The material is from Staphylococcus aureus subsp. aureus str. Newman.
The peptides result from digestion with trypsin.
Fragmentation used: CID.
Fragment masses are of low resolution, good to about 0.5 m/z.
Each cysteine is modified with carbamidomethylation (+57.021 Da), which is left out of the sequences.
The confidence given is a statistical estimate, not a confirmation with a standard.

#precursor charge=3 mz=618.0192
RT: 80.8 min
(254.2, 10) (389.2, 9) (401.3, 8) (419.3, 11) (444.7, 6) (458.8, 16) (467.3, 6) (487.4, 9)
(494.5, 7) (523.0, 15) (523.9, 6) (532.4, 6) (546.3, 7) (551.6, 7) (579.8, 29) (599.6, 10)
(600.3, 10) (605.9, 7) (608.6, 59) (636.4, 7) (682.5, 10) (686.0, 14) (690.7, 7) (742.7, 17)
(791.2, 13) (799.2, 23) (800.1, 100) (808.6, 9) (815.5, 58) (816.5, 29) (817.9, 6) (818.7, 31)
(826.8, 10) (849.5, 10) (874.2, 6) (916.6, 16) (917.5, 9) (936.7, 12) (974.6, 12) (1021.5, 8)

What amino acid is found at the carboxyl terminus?
The residue is lysine (K).

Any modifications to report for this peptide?
Affirmative: a heavy SILAC label on R5 and a heavy SILAC label on K18.

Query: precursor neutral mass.
Neutral mass: 1851.036 Da; formula: (m/z − 1.00728) × 3.

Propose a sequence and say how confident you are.
DTSLR[Label:13C(6)15N(4)]VPHGAGGIVLDVK[Label:13C(6)15N(2)] (secure, 99%)

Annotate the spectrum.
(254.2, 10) [y2] (389.2, 9) [?] (401.3, 8) [?] (419.3, 11) [?] (444.7, 6) [?] (458.8, 16) [b8^2+] (467.3, 6) [?] (487.4, 9) [b9^2+]
(494.5, 7) [?] (523.0, 15) [b10^2+] (523.9, 6) [?] (532.4, 6) [?] (546.3, 7) [y16^3+] (551.6, 7) [b11^2+] (579.8, 29) [b12^2+ or y17^3+] (599.6, 10) [?]
(600.3, 10) [?] (605.9, 7) [?] (608.6, 59) [?] (636.4, 7) [b13^2+] (682.5, 10) [b6] (686.0, 14) [b14^2+] (690.7, 7) [?] (742.7, 17) [b15^2+]
(791.2, 13) [b16-H2O^2+] (799.2, 23) [?] (800.1, 100) [b16^2+] (808.6, 9) [y8] (815.5, 58) [?] (816.5, 29) [?] (817.9, 6) [?] (818.7, 31) [y16^2+]
(826.8, 10) [?] (849.5, 10) [b17^2+] (874.2, 6) [?] (916.6, 16) [b8] (917.5, 9) [b8 iso1] (936.7, 12) [y10] (974.6, 12) [?] (1021.5, 8) [?]